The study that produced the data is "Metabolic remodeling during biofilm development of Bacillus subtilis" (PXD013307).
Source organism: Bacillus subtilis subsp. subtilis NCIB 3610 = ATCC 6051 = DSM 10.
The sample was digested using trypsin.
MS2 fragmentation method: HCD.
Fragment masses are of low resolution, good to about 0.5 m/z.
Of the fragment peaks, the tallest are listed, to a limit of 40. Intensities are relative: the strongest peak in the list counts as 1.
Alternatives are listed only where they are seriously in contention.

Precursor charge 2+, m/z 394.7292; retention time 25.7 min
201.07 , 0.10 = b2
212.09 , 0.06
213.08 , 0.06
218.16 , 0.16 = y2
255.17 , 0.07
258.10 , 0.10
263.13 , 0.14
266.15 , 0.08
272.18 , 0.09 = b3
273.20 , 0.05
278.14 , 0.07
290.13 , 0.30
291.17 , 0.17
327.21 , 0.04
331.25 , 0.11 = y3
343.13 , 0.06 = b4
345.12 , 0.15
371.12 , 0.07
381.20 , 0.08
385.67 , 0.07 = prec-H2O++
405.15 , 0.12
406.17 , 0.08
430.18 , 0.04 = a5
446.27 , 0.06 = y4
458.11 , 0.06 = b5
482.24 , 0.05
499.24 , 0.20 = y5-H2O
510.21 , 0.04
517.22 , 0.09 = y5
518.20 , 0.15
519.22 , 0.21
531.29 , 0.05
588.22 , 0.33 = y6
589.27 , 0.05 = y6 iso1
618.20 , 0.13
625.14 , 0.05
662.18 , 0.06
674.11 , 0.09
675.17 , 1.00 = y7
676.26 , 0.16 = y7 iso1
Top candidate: LSAADIAK
Match probability: 99%
Monoisotopic mass: 787.4440 Da
Error: -0.2 ppm
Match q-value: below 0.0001
Source protein: Plipastatin synthase subunit B (ppsB, P39846)
Position in protein: 1803-1810
Organism: Bacillus subtilis